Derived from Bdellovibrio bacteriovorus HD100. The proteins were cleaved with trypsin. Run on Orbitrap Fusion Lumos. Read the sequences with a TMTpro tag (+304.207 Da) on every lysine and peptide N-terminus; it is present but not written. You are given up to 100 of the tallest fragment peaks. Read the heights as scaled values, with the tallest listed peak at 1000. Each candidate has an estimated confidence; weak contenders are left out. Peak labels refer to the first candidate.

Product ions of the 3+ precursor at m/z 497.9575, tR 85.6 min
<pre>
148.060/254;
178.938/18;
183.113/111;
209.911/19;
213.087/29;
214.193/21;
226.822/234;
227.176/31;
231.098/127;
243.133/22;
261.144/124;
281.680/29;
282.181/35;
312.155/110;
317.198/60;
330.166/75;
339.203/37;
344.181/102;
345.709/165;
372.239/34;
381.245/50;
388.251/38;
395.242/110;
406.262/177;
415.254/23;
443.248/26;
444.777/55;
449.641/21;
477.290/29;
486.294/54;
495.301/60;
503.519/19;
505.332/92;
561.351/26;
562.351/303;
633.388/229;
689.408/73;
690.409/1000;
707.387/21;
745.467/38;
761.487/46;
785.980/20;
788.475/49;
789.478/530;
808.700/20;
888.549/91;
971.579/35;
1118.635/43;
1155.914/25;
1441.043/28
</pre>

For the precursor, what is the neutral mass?
Result 1490.851 Da; calc: (m/z − 1.00728) × 3.

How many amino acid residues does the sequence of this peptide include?
The peptide has 12 residues.

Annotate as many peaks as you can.
148.06 -> y1, 213.09 -> int. TE-H2O, 227.18 -> int. IL, 231.10 -> int. TE, 243.13 -> y2-H2O, 261.14 -> y2, 312.16 -> int. VTE-H2O, 330.17 -> int. VTE, 344.18 -> int. TEI, 406.26 -> b1, 443.25 -> int. VTEI, 505.33 -> b2, 562.35 -> b3, 633.39 -> b4, 690.41 -> b5, 761.49 -> a6, 789.48 -> b6, 888.55 -> b7, 971.58 -> b8-H2O, 1118.64 -> b9

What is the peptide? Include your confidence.
1. TVGAGVVTEILE (prob. 99%)